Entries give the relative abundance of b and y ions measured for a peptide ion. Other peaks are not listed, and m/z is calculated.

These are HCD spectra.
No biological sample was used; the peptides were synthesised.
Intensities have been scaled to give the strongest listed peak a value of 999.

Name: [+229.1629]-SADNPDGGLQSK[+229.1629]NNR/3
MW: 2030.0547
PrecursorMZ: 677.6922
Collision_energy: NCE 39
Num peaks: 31
175.119 130 y1
289.162 30 y2
317.202 100 b1
380.735 20 y4++
388.239 70 b2
403.205 30 y3
424.251 30 y5++
488.280 30 y6++
503.266 509 b3
544.822 30 y7++
573.333 30 y8++
601.844 999 y9++
617.309 300 b4
659.357 20 y10++
707.884 130 y11++
714.362 20 b5
760.463 10 y4
764.905 210 y12++
814.936 20 b12++
822.419 20 y13++
829.389 260 b6
847.495 40 y5
857.937 30 y14++
871.957 10 b13++
886.410 20 b7
928.979 90 b14++
943.432 80 b8
975.553 30 y6
1056.516 20 b9
1202.680 20 y9
1414.760 20 y11

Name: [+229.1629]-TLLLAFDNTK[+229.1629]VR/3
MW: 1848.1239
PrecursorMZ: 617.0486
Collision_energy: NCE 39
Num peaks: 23
175.119 320 y1
274.187 30 y2
331.218 140 b1
366.750 30 y4++
423.772 999 y5++
444.302 250 b2
481.285 70 y6++
554.819 40 y7++
557.386 450 b3
590.338 90 y8++
646.880 90 y9++
670.470 270 b4
703.422 150 y10++
741.507 250 b5
759.964 130 y11++
788.479 110 b10++
838.013 110 b11++
888.576 30 b6
961.563 60 y6
1003.603 190 b7
1108.631 70 y7
1179.668 100 y8
1292.752 40 y9

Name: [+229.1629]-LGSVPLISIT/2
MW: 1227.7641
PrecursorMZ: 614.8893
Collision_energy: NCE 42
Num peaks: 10
120.066 10 y1
233.150 20 y2
343.254 40 b1
400.276 40 b2
487.308 350 b3
586.376 999 b4
683.429 70 b5
796.513 420 b6
909.597 40 b7
996.629 20 b8

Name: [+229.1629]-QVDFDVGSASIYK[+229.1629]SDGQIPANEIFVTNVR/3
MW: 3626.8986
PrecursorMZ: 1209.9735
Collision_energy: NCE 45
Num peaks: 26
120.081 180 immonium F
175.119 380 y1
274.187 90 y2
358.229 999 b1
388.230 70 y3
457.297 230 b2
489.278 120 y4
572.324 909 b3
588.346 60 y5
719.393 120 b4
735.415 150 y6
834.419 909 b5
848.499 180 y7
880.452 60 y16++
933.488 160 b6
977.541 70 y8
990.509 130 b7
1036.041 60 b15++
1077.541 90 b8
1091.584 60 y9
1128.581 40 b17++
1148.578 60 b9
1162.621 60 y10
1235.611 100 b10
1259.674 350 y11
1557.838 130 y14

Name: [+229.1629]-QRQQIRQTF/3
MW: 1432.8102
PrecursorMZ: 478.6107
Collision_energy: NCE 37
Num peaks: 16
120.081 999 immonium F
166.086 703 y1
257.669 234 b2++
267.134 136 y2
321.698 62 b3++
358.229 284 b1
385.727 456 b4++
442.269 296 b5++
514.330 197 b2
520.320 555 b6++
538.802 86 y8++
551.294 210 y4
664.378 259 y5
792.436 296 y6
883.531 86 b5
920.495 259 y7

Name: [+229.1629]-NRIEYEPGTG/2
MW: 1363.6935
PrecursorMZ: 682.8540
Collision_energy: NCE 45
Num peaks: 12
177.087 999 y2
234.108 158 y3
331.161 657 y4
344.213 684 b1
453.256 473 b5++
500.314 605 b2
517.777 736 b6++
566.303 342 b7++
594.814 105 b8++
742.441 999 b4
905.504 315 b5
1034.547 210 b6

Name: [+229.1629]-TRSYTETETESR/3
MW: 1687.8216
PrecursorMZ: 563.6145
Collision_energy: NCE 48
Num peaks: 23
175.119 619 y1
244.163 210 b2++
262.151 999 y2
287.679 50 b3++
331.218 90 b1
369.211 20 b4++
391.194 80 y3
419.735 40 b5++
484.256 180 b6++
487.319 20 b2
492.241 320 y4
534.780 90 b7++
599.301 150 b8++
621.284 140 y5
649.825 30 b9++
722.332 240 y6
851.374 70 y7
952.422 60 y8
967.505 30 b6
1068.552 20 b7
1115.485 30 y9
1197.595 20 b8
1202.517 20 y10

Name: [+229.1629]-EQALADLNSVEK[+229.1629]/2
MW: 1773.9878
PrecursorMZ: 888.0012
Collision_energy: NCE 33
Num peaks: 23
359.213 609 b1
376.276 789 y1
487.271 529 b2
505.318 490 y2
558.308 669 b3
604.387 170 y3
671.393 619 b4
691.419 270 y4
708.898 10 y11++
742.430 350 b5
805.462 280 y5
857.457 999 b6
918.546 659 y6
970.541 190 b7
1033.573 270 y7
1084.584 170 b8
1104.610 390 y8
1171.616 110 b9
1217.694 200 y9
1270.684 80 b10
1288.731 160 y10
1399.727 170 b11
1416.790 120 y11

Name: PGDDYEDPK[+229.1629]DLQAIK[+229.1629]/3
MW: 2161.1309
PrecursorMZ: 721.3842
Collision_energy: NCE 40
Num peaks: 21
155.081 170 b2
270.108 420 b3
376.276 529 y1
385.135 559 b4
489.360 260 y2
548.199 70 b5
560.397 340 y3
637.416 60 y7++
677.241 60 b6
685.942 999 y8++
688.456 160 y4
743.456 60 y9++
792.268 90 b7
801.540 180 y5
807.977 40 y10++
889.509 40 y11++
916.567 100 y6
947.022 10 y12++
1004.536 10 y13++
1033.046 30 y14++
1370.877 10 y8

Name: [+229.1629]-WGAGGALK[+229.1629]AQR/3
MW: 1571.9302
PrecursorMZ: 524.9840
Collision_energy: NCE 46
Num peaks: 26
175.119 999 y1
303.178 110 y2
366.240 30 y4++
374.215 180 y3
416.250 260 b1
422.782 30 y5++
458.301 30 y6++
473.271 290 b2
486.811 30 y7++
515.322 80 y8++
544.308 180 b3
550.841 70 y9++
579.351 240 y10++
600.369 240 b8++
601.330 150 b4
635.887 40 b9++
658.351 529 b5
699.917 60 b10++
729.388 430 b6
842.472 130 b7
844.557 30 y5
915.594 20 y6
972.615 40 y7
1029.637 120 y8
1100.674 70 y9
1157.695 320 y10

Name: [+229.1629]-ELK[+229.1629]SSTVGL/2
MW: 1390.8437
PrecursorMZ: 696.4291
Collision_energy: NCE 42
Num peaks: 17
132.102 100 y1
189.123 170 y2
288.192 30 y3
359.213 999 b1
458.797 270 b4++
472.297 400 b2
502.313 819 b5++
517.326 40 y8++
552.837 909 b6++
602.371 190 b7++
630.882 150 b8++
829.555 50 b3
916.587 20 b4
920.561 160 y7
1003.619 50 b5
1033.646 80 y8
1104.667 40 b6

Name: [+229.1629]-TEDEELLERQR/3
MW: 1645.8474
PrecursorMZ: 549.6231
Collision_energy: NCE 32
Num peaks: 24
175.119 300 y1
230.143 559 y3++
294.664 30 y4++
303.178 100 y2
331.218 40 b1
351.206 60 y5++
407.748 899 y6++
459.279 40 y3
460.260 120 b2
472.270 490 y7++
536.791 999 y8++
575.287 629 b3
588.321 50 y4
594.304 110 y9++
658.826 60 y10++
672.846 120 b9++
701.405 30 y5
704.330 290 b4
736.875 180 b10++
814.489 10 y6
833.373 460 b5
946.457 150 b6
1059.541 20 b7
1188.583 70 b8